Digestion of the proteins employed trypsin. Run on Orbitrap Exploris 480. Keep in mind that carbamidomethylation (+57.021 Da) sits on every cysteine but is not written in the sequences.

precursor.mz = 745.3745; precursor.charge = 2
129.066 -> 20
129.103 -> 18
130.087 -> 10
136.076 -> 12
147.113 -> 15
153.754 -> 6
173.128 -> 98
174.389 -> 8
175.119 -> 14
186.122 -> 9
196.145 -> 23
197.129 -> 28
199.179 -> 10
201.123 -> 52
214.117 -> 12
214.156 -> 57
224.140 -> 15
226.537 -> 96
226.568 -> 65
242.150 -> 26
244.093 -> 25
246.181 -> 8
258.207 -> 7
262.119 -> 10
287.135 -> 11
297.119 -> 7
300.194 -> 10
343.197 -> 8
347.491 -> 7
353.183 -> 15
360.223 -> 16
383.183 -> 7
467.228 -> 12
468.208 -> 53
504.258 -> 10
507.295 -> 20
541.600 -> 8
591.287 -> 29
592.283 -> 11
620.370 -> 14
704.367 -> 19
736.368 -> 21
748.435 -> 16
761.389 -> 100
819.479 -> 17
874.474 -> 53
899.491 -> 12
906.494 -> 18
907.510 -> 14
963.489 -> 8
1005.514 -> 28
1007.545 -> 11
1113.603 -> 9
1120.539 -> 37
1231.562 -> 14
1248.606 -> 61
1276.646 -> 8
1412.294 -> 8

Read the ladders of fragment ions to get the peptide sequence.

The precursor has m/z 745.3745 and charge 2+, which gives a neutral mass of 1488.734 Da.

Reading the y ions from the C-terminus, with water plus a proton (19.018) as the start:
y1 175.119: +156.101 = R
y? 504.258: +329.139 = an unread stretch
y? 591.287: +87.029 = S
y? 704.367: +113.080 = L/I
y? 761.389: +57.022 = G
y? 874.474: +113.085 = L/I
y? 1005.514: +131.040 = M
y? 1120.539: +115.025 = D
y? 1248.606: +128.067 = Q
From the end of the y ladder to the whole peptide (MH+): 241.14 = perhaps L/I + Q (order unknown)

These singly charged ions give only part of the sequence: {241.14}QDMLGLS{329.139}R. Mass does not tell L from I, so L stands for either.

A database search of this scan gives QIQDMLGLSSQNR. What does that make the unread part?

- QI: calculated 241.143, observed 241.14
- SQN: calculated 329.134, observed 329.139
Total: 1488.735 Da calculated, 1488.734 Da from the precursor.

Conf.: 99%
Assigned peaks: 175.119 y1 | 214.156 a2 | 224.140 b2-H2O | 242.150 b2 | 244.093 int QD | 353.183 b3-NH3 | 467.228 b4-H2O | 468.208 b4-NH3 | 504.258 y4 | 591.287 y5 | 704.367 y6 | 736.368 precursor-H2O++ | 761.389 y7 | 874.474 y8 | 1005.514 y9 | 1120.539 y10 | 1231.562 y11-NH3 | 1248.606 y11
Probable co-eluting peptide: TVVNGQTLQNGNTSAQIFNVK [z=3] - 147.113 y1 | 201.123 b2 | 246.181 y2 | 300.194 b3 | 360.223 y3 | 507.295 y4 | 748.435 y6